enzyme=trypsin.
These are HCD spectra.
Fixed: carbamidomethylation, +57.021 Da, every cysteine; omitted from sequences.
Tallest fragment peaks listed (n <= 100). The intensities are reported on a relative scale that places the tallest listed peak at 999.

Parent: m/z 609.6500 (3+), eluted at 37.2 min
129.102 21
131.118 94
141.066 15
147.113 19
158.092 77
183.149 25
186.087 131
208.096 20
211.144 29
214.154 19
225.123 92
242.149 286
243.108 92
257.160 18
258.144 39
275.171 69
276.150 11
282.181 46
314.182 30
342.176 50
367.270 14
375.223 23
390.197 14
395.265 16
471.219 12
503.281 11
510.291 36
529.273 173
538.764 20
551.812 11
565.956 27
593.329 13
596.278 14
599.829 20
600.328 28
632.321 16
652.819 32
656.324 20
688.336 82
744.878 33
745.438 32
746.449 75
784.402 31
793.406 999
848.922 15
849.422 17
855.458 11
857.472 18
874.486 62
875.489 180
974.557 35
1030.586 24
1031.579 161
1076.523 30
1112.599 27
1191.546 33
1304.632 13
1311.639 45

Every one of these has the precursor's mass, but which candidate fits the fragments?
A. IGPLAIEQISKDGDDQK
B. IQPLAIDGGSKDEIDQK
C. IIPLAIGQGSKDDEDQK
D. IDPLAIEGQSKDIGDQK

(B)
The matched b and y ions number 4 for A, 15 for B, 3 for C and 4 for D.

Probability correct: 90%
Peak identities:
- y_1-H2O, 129.102
- y_1, 147.113
- internal PL-CO, 183.149
- internal PL, 211.144
- a_2, 214.154
- b_2-NH3, 225.123
- b_2, 242.149
- y_2-H2O, 257.160
- y_2-NH3, 258.144
- y_2, 275.171
- internal PLA, 282.181
- y_3, 390.197
- internal PLAI, 395.265
- y_4, 503.281
- internal PLAID, 510.291
- y_15+++, 529.273
- y_10++, 538.764
- y_11++, 596.278
- y_5, 632.321
- y_12++, 652.819
- y_13++, 688.336
- y_14++, 744.878
- y_15-H2O++, 784.402
- y_15++, 793.406
- y_16-NH3++, 848.922
- y_16-NH3++ iso1, 849.422
- y_10, 1076.523
- y_11, 1191.546
- y_12, 1304.632